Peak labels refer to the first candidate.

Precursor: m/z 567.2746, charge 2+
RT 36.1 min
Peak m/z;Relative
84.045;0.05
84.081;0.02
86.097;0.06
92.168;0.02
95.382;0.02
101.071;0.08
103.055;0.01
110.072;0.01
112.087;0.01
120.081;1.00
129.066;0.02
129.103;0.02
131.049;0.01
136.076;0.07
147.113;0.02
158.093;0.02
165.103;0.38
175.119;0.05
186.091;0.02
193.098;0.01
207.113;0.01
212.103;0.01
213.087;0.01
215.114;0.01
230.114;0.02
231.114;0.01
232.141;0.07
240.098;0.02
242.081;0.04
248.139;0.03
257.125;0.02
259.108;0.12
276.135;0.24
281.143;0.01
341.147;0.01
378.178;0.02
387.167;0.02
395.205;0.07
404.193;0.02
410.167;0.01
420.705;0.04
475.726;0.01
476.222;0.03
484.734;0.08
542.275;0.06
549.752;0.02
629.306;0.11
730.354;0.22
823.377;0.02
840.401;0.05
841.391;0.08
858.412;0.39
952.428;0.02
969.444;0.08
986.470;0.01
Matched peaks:
175.119,y1 +R
232.141,y2 +G
395.205,y3 +Y
542.275,y4 +F
629.306,y5 +S
730.354,y6 +T
858.412,y7 +Q
986.470,y8 +Q
276.135,b2 +FQ
404.193,b3 +Q
158.093,y1-NH3
215.114,y2-NH3
378.178,y3-NH3
840.401,y7-H2O
841.391,y7-NH3
420.705,y7-H2O^2
969.444,y8-NH3
484.734,y8-H2O^2
259.108,b2-NH3
387.167,b3-NH3
248.139,a2
212.103,internal QT-H2O
230.114,internal QT
257.125,internal QQ
84.045,Imm-Q-NH3
101.071,Imm-Q
112.087,Imm-R-NH3
120.081,Imm-F
136.076,Imm-Y
Putative peptide: FQQTSFYGR
Reliability: 99%
Formula: C52H72N14O15 | Precursor mass error: +4.0 ppm | Matched intensity: 78% | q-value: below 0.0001 | From protein: Sideroflexin-5 (Sfxn5, Q925N0) | Protein positions: 34-42 | Organism: Mus musculus | Order not fixed by the main ion series: none

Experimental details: Organism(s): Mus musculus. The sample: material: brain tryptic digest; dose: 100 ng peptide injected. The protein sample was treated with trypsin for digestion. Note that the data were acquired on Q Exactive with HCD fragmentation.